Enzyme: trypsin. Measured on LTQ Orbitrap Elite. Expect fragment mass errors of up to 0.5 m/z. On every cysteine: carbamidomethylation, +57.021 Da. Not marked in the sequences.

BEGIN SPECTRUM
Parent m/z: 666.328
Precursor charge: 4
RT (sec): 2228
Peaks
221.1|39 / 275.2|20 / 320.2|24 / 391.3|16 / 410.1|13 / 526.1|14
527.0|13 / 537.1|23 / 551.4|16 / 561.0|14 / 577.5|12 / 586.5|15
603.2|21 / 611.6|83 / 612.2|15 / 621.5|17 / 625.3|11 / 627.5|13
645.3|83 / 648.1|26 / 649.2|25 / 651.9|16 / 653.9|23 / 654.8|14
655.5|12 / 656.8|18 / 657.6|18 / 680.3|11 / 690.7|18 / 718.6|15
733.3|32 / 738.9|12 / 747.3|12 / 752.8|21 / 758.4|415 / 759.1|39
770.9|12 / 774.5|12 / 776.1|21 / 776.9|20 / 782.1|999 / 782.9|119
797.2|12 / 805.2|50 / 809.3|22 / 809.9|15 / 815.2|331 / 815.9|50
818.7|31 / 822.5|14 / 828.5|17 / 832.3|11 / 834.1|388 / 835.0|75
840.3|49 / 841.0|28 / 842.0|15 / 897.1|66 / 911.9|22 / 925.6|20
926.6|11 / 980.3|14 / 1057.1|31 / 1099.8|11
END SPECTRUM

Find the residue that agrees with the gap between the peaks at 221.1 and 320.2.
The distance between the peaks is 99.1, which fits the residue mass of valine (V), 99.1.

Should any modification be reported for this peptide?
No, none.

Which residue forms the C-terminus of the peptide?
K = lysine.

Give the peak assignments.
[(818.7, "y14^2"), (758.4, "y19^3"), (815.2, "y21^3 +VA"), (834.1, "y22^3 +G"), (221.1, "b2 +YG"), (320.2, "b3 +V")]

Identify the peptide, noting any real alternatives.
YGVAGQQHWAELQAAKDEEYIQK
Certainty: 99%

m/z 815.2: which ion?
Ion: y21^3. m/z: 815.2. Corresponds to the last 21 residues (VAGQQHWAELQAAKDEEYIQK), charge 3+.

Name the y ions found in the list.
y14, y19, y21 and y22.

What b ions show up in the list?
b2 and b3.

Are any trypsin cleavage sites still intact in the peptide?
1 left uncut: after K16.